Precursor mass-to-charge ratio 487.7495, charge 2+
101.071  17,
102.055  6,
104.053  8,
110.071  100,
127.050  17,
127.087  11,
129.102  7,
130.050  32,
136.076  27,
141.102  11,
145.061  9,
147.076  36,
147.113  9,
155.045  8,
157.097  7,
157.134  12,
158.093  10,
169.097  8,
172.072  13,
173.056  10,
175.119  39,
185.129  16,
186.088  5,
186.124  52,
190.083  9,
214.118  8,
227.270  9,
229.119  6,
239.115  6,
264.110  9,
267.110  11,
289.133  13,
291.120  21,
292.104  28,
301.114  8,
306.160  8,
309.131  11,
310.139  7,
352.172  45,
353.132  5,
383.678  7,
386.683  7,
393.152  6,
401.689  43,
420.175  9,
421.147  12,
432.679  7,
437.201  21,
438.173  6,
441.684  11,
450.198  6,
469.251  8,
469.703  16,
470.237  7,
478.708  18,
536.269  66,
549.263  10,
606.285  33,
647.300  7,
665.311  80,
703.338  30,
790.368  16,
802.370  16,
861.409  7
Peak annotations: 102.055 = Imm-E | 157.134 = a2 | 158.093 = y1-NH3 | 175.119 = y1 | 185.129 = b2 | 352.172 = y7^2 | 386.683 = y8-H2O^2 | 549.263 = y5 | 606.285 = y6 | 703.338 = y7 | 790.368 = y8 | 861.409 = y9
Candidate: LASPGGTSER
Confidence: secure
Modified residues: none
Calculated mass: 973.4829 Da
Intensity explained: 21%
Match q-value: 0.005
Precursor neutral mass: 973.484 Da

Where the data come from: For digestion, trypsin was used. For these spectra the fragmentation method was HCD.